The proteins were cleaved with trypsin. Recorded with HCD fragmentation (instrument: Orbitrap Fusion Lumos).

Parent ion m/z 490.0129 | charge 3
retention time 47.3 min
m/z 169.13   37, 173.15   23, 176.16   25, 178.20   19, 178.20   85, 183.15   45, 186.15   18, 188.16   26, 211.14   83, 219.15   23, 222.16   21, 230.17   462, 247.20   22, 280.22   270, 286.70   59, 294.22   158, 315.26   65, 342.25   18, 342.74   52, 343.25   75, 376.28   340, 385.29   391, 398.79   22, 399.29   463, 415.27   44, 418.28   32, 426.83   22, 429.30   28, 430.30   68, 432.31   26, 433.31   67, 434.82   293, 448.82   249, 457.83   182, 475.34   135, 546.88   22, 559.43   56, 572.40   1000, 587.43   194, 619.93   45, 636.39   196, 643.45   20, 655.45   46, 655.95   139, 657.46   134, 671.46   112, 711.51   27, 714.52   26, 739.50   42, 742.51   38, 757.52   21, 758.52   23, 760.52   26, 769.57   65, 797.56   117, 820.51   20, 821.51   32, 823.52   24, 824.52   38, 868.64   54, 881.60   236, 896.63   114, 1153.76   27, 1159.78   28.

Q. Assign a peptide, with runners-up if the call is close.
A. [+229.1629]-K[+229.1629]PLVPVK[+229.1629]
Est. probability: 99%
Also possible: none found

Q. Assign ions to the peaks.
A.
183.15: int PL-CO
211.14: int PL
230.17: cleaved tag
286.70: y(3)++
294.22: b(1)++
342.74: b(2)++
376.28: y(1)+
399.29: b(3)++
448.82: b(4)++
475.34: y(2)+
546.88: b(6)++
559.43: a(1)+
572.40: y(3)+
587.43: b(1)+
671.46: y(4)+
769.57: a(3)+
797.56: b(3)+
868.64: a(4)+
881.60: y(6)+
896.63: b(4)+

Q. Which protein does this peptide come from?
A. Sulfotransferase 1A1 (Sult1a1, P52840), residues 6 to 12; it is shared, with other genes numbering 1.

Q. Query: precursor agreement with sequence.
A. By calculation the m/z is 490.0125, which means an error of +0.8 ppm.

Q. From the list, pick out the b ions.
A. b1, b2, b3, b4 and b6.

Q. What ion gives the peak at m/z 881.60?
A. The ion observed at m/z 881.60 is y(6)+. It represents the last 6 residues (PLVPVK), charge 1+.